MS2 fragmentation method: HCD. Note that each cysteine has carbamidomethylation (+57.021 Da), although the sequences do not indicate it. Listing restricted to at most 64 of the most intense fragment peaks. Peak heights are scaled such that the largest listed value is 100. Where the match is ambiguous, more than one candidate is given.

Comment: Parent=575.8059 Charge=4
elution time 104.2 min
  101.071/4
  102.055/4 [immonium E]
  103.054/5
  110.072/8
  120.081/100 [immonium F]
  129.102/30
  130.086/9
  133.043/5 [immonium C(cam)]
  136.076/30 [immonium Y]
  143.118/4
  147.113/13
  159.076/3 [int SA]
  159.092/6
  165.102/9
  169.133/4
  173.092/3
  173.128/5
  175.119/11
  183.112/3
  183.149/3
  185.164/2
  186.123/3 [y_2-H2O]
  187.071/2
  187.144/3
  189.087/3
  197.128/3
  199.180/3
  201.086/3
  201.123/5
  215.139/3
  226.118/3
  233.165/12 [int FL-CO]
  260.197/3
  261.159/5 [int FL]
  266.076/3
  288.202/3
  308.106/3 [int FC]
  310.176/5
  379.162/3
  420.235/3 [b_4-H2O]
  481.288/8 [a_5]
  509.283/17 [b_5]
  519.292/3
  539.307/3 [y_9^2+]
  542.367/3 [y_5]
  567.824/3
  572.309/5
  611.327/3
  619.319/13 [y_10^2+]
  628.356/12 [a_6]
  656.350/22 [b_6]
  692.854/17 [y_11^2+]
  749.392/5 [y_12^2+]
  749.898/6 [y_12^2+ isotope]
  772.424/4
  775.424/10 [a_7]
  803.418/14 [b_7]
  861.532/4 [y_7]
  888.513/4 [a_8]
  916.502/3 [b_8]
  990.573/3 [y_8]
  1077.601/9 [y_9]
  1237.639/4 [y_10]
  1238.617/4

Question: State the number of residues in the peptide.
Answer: Its length is 19 residues.

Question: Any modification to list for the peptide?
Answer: Nope.

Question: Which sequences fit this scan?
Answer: RPPSAFFLFCSEYRPKIKG (high)

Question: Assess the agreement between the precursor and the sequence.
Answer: From the calculated m/z, 575.8057, an error of +0.4 ppm follows.

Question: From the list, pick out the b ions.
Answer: b5, b6, b7 and b8.

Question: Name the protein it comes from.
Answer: High mobility group protein B1 (HMGB1, P09429), residues 97 to 115.

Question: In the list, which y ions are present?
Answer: y5, y7, y8, y9, y10, y11 and y12.